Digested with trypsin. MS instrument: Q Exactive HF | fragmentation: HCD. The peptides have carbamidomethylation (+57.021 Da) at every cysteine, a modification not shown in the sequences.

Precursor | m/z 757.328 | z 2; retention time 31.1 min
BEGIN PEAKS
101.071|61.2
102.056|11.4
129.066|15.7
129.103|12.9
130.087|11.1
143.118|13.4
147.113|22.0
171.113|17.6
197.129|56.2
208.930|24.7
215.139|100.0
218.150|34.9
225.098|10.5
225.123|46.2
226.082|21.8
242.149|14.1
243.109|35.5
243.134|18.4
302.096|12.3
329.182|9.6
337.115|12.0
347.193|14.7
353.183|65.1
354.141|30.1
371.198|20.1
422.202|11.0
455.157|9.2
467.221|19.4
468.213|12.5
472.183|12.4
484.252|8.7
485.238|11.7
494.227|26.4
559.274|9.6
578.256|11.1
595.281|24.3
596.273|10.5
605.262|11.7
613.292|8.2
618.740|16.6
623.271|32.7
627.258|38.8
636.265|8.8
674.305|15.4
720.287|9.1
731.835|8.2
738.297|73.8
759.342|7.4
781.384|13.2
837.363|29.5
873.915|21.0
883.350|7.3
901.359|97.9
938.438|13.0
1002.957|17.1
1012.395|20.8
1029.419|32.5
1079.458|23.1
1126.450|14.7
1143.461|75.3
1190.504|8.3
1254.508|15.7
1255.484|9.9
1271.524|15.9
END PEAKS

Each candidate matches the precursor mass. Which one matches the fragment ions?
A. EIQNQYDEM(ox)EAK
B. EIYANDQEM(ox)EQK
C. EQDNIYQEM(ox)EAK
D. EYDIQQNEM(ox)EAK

(A)

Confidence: confident, 99%
Annotation: [(147.113, "y(1)"), (218.150, "y(2)"), (347.193, "y(3)"), (494.227, "y(4)"), (623.271, "y(5)"), (738.297, "y(6)"), (901.359, "y(7)"), (1029.419, "y(8)"), (1143.461, "y(9)"), (1271.524, "y(10)"), (636.265, "y(10)^2+"), (243.134, "b(2)"), (485.238, "b(4)"), (613.292, "b(5)"), (129.103, "y(1)-H2O"), (130.087, "y(1)-NH3"), (329.182, "y(3)-H2O"), (559.274, "y(5)-CH4SO"), (605.262, "y(5)-H2O"), (720.287, "y(6)-H2O"), (837.363, "y(7)-CH4SO"), (883.350, "y(7)-H2O"), (1012.395, "y(8)-NH3"), (1079.458, "y(9)-CH4SO"), (627.258, "y(10)-H2O^2+"), (225.123, "b(2)-H2O"), (353.183, "b(3)-H2O"), (467.221, "b(4)-H2O"), (468.213, "b(4)-NH3"), (595.281, "b(5)-H2O"), (596.273, "b(5)-NH3"), (102.056, "a(1)"), (215.139, "a(2)"), (242.149, "internal IQ"), (243.109, "internal QN"), (484.252, "internal IQNQ"), (101.071, "imm Q")]